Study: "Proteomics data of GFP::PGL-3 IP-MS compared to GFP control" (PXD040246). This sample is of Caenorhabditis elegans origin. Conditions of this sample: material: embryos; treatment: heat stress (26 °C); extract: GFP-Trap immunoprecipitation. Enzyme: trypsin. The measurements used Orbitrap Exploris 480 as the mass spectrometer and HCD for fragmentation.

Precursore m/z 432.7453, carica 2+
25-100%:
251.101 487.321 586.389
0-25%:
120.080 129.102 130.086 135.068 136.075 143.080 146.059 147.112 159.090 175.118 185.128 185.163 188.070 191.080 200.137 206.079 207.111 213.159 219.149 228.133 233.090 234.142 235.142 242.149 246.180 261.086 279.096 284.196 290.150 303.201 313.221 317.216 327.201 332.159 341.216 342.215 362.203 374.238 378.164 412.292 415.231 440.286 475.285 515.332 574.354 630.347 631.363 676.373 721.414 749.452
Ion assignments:
251.101  a2
586.389  y6
487.321  y5
279.096  b2
374.238  y4
136.075  Y immonium
303.201  y3
147.112  y1
129.102  y1-H2O
341.216  VIAG internal
242.149  IAG internal
185.163  VI-CO internal
213.159  VI internal
130.086  y1-NH3
246.180  y2
378.164  b3
185.128  IA internal
261.086  b2-H2O
228.133  AGV internal
749.452  y7
284.196  VIA internal
Putative IDs:
* DYVIAGVK [very high]
Modifications: none
Formula: C40H65N9O12
Precursor error: +0.9 ppm
Intensity explained: 79%
Measured neutral mass: 863.476 Da